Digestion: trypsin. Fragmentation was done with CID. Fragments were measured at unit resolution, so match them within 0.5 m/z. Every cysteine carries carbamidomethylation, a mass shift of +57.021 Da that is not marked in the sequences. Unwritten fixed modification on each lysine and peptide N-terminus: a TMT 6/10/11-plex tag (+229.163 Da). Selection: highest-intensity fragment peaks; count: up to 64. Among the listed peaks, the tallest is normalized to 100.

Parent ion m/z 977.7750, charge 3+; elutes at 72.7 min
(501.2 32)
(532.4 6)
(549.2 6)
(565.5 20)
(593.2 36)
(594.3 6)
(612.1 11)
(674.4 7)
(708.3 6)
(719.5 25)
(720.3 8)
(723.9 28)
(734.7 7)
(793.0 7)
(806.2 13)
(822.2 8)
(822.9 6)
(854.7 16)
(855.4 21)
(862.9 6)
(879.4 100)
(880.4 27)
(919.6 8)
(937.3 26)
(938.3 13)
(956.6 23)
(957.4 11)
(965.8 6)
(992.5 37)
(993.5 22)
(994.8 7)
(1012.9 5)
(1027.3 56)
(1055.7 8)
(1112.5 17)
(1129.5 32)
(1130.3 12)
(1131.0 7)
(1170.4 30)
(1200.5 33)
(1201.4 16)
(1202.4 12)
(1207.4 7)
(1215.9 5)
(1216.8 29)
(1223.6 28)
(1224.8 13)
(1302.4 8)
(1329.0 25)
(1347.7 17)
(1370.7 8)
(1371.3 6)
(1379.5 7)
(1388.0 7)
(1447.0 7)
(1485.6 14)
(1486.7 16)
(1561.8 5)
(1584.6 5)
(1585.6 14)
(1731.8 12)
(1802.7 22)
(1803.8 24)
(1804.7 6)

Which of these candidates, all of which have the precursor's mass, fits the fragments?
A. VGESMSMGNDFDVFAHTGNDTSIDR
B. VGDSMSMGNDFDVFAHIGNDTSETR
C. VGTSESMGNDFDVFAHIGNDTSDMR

B, that is, VGDSMSMGNDFDVFAHIGNDTSETR.

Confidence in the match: 0.99
Marked peaks: 879.4 [y8] | 1027.3 [b17(2+)] | 992.5 [y9] | 593.2 [y5] | 1200.5 [y11] | 501.2 [b3] | 1129.5 [y10] | 1170.4 [b20(2+)] | 723.9 [y13(2+)] | 1223.6 [b10] | 880.4 [y8 isotope] | 937.3 [b7] | 1329.0 [b23(2+)] | 719.5 [b5] | 1803.8 [b15 isotope] | 993.5 [y9 isotope] | 1802.7 [b15] | 565.5 [y10(2+)] | 1347.7 [y12] | 1112.5 [b19(2+) or y10-NH3] | 1486.7 [b12 isotope] | 854.7 [y15(2+)] | 1201.4 [y11 isotope] | 1485.6 [b12] | 1224.8 [b10 isotope] | 938.3 [b7 isotope] | 806.2 [b6] | 1731.8 [b14] | 720.3 [b5 isotope] | 1302.4 [y24(2+)] | 822.2 [y7] | 1055.7 [b18(2+)] | 919.6 [b7-H2O] | 793.0 [b13(2+)] | 674.4 [y12(2+)] | 594.3 [y5 isotope] | 708.3 [y6] | 1215.9 [y22(2+)] | 1584.6 [b13] | 1561.8 [y14]